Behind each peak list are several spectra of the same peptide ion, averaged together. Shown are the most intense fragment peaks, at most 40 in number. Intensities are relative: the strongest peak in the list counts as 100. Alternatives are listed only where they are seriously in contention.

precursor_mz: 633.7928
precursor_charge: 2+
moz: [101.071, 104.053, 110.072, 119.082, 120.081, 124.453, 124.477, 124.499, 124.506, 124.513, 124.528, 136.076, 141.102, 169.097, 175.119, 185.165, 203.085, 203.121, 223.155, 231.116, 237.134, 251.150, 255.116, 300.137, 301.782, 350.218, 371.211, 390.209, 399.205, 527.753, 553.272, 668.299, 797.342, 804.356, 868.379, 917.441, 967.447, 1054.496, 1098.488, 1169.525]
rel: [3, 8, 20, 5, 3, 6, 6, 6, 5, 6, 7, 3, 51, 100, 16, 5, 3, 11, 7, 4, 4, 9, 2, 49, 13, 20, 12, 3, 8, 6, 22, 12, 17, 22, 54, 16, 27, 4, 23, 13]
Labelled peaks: 175.12 is y1 +R | 390.21 is y3 +TN | 553.27 is y4 +Y | 668.30 is y5 +D | 797.34 is y6 +E | 868.38 is y7 +A | 967.45 is y8 +V | 1098.49 is y9 +M | 1169.53 is y10 +A | 169.10 is b2 +PA | 300.14 is b3 +M | 399.21 is b4 +V | 141.10 is a2 | 371.21 is a4 | 203.09 is internal-AM | 203.12 is internal-MV-CO | 231.12 is internal-MV | 104.05 is immonium M | 136.08 is immonium Y
What it could be: {"PAMVAEDYTNR": "99%"}
Theoretical neutral mass: 1265.5710 Da
Bond coverage: 9 of 10
Organism: Escherichia coli
Stretches of unproven order: T9-N10

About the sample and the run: This one is from Escherichia coli. Fragmentation used: HCD.